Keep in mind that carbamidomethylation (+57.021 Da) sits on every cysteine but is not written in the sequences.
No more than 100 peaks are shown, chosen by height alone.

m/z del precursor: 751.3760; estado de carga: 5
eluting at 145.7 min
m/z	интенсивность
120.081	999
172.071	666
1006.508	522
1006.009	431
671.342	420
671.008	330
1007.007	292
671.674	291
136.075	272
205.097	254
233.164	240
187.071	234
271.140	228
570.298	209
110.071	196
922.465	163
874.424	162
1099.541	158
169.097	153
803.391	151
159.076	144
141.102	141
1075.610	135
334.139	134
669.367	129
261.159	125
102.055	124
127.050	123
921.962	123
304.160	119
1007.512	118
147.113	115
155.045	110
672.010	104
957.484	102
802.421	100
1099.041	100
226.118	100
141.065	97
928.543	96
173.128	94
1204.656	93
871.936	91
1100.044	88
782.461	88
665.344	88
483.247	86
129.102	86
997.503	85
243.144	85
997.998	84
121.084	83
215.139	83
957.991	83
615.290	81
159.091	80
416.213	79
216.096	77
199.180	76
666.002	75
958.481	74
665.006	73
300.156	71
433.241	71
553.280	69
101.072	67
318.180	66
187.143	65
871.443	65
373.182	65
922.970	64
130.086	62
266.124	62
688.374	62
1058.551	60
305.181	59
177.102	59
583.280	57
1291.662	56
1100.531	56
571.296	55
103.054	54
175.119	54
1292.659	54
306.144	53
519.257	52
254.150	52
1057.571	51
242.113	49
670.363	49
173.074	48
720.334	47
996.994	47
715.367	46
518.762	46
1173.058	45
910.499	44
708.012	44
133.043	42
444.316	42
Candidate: GNVFTNYQTGTILFGEPATNAQHSFFQLVHQGTK
P(correct): 0.99
Modifications: none
Molecular formula: C170H250N46O51
Calculated monoisotopic mass: 3751.8383 Da
Error: +1.4 ppm
Intensity explained: 77%
From protein: Glucose-6-phosphate isomerase (DASC09_046100, A0AAV5QQR8)
Location: 377-410
Order not fixed by the main ion series: G1-N2, F4-T5, N6-F14, G15-E16, N20-S24, Q27-L28, G32-T33
Peak annotations:
imm. Q	101.072
imm. E	102.055
imm. H	110.071
imm. F	120.081
imm. F 13C	121.084
y1-H2O+	129.102
y1-NH3+	130.086
imm. Y	136.075
internal-TG-H2O	141.065
internal-PA-CO	141.102
y1+	147.113
b2-NH3+	155.045
internal-TG	159.076
internal-PA	169.097
b2+	172.071
b2+ 13C	173.074
internal-FG-CO	177.102
internal-GE	187.071
internal-TI-CO	187.143
internal-FG	205.097
internal-TI	215.139
internal-TN	216.096
internal-LF-CO	233.164
a3+	243.144
internal-LF	261.159
internal-QH	266.124
b3+	271.140
y3+	305.181
internal-LFG	318.180
internal-FGE	334.139
y4-NH3+	416.213
y4+	433.241
b5+	519.257
y5+	570.298
y5+ 13C	571.296
internal-PATNAQ	583.280
b6-H2O+	615.290
y6+	669.367
y18+++	671.008
y18+++ 13C	671.342
y18+++ 13C2	671.674
y18+++ 13C3	672.010
y15++	871.443
y8+	910.499
y16++	921.962
y16++ 13C	922.465
y16++ 13C2	922.970
y17++	957.484
y17++ 13C	957.991
y18-H2O++	996.994
y18-NH3++	997.503
y18-NH3++ 13C	997.998
y18++	1006.009
y18++ 13C	1006.508
y18++ 13C2	1007.007
y18++ 13C3	1007.512
y9+	1057.571
y20++	1099.041
y20++ 13C	1099.541
y20++ 13C2	1100.044
y10+	1204.656

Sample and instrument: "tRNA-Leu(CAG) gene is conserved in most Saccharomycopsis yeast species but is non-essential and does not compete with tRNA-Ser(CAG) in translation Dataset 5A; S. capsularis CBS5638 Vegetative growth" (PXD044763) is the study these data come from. In terms of species, the sample is from Saccharomycopsis capsularis. The sample: strain: CBS5638; material: cells; time: 3 days (vegetative growth); medium: YPD agar. The peptides come from proteins digested with trypsin. Instrument: Q Exactive; fragmentation: HCD.